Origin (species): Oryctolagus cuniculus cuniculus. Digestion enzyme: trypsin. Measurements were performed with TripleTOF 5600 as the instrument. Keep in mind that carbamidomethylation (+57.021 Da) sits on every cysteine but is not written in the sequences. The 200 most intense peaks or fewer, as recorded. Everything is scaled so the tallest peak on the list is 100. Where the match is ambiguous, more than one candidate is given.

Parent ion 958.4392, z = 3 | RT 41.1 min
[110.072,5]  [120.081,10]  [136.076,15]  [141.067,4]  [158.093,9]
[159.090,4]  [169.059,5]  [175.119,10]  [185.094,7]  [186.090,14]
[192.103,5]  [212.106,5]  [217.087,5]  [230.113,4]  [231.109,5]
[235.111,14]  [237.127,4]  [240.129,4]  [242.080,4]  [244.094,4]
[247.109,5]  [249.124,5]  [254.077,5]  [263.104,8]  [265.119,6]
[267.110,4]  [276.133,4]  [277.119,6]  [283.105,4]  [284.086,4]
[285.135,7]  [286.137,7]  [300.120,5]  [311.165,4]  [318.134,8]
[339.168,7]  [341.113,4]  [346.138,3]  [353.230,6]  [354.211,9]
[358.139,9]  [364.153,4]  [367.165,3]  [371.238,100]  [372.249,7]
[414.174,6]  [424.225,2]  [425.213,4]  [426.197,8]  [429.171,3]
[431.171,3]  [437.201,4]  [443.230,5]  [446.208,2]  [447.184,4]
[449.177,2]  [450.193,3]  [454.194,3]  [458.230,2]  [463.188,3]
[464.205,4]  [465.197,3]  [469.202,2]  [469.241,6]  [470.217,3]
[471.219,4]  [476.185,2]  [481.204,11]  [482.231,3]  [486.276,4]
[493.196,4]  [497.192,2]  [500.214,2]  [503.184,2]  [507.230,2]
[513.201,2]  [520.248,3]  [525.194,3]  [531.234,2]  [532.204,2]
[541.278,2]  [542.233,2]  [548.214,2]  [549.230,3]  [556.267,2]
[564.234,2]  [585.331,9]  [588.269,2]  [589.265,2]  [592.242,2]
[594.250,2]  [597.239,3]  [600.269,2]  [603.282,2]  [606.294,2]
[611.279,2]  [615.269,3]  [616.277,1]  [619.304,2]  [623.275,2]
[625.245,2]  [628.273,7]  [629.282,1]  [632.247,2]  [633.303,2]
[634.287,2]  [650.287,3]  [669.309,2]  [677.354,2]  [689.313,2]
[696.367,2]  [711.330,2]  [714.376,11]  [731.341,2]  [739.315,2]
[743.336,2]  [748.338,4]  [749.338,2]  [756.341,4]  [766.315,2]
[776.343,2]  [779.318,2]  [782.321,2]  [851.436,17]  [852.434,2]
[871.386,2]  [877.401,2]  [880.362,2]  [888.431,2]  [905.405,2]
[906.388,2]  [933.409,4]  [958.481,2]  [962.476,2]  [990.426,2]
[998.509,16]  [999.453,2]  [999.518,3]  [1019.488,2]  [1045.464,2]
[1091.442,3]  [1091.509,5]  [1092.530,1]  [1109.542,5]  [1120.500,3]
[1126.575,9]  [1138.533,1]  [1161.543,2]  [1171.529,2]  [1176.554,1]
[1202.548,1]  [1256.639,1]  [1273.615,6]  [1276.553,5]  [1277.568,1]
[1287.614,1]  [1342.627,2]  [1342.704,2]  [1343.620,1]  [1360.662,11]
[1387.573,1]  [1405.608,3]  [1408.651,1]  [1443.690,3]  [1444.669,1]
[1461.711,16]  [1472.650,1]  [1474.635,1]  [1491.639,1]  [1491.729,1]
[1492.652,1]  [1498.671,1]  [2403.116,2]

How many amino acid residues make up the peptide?
Length: 25 residues.

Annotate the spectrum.
y1 +R (175.119); y3 +PV (371.238); y4 +D (486.276); y5 +V (585.331); y6 +E (714.376); y7 +H (851.436); y8 +F (998.509); y9 +Q (1126.575); y10 +F (1273.615); y11 +S (1360.662); y12 +T (1461.711); y15++ +EGQ (888.431); y17++ +DF (1019.488); y19++ +TT (1120.500); y20 +Y (2403.116); b2 +NA (186.090); b4 +DG (358.139); b5 +I (471.219); b6 +Y (634.287); y3-H2O (353.230); y3-NH3 (354.211); y4-NH3 (469.241); y6-H2O (696.367); y9-NH3 (1109.542); y11-H2O (1342.627); y12-H2O (1443.690); y12-NH3 (1444.669); b2-NH3 (169.059); b3-H2O (283.105); b3-NH3 (284.086); b4-NH3 (341.113); b5-NH3 (454.194); b9-H2O (933.409); a2 (158.093); internal QT (230.113); internal ADG (244.094); internal YT-H2O (247.109); internal FE-CO (249.124); internal DF (263.104); internal YT (265.119); internal HE (267.110); internal FQ (276.133); internal FE (277.119); internal FH (285.135); internal DGI (286.137); internal TDF-H2O (346.138); internal TDF (364.153); internal FHE (414.174); internal TTDF (465.197); internal HEVD (481.204); internal TDFE (493.196); internal QFHE (542.233); immonium H (110.072); immonium F (120.081); immonium Y (136.076); y7 M+1 (852.434); y8 M+1 (999.518); y11-H2O M+1 (1343.620)

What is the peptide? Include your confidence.
1. NADGIYTTDFEGQTSFQFHEVDPVR, 0.99

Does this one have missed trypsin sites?
None were missed.